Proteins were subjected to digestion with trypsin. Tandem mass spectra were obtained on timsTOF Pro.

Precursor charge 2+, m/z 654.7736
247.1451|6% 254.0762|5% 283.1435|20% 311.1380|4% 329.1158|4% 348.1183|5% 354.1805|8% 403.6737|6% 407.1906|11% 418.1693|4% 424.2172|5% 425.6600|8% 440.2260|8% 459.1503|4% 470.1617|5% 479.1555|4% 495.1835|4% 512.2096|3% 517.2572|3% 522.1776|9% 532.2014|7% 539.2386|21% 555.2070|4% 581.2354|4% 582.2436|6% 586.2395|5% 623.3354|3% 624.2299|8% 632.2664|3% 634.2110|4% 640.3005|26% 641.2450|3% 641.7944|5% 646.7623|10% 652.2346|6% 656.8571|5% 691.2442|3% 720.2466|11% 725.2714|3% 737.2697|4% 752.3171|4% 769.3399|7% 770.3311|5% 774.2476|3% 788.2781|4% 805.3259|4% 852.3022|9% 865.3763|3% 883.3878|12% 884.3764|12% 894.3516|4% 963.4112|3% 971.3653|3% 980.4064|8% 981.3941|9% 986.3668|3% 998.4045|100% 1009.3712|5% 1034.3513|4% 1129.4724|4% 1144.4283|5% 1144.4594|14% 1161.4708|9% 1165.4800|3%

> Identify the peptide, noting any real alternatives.
FYDNETDNYK [confident, 99%]

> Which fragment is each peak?
424.2172 y3, 539.2386 y4, 640.3005 y5, 769.3399 y6, 883.3878 y7, 998.4045 y8, 1161.4708 y9, 581.2354 y9^2, 311.1380 b2, 407.1906 y3-NH3, 752.3171 y6-NH3, 865.3763 y7-H2O, 980.4064 y8-H2O, 981.3941 y8-NH3, 652.2346 b5-NH3, 1144.4283 b9-H2O, 283.1435 a2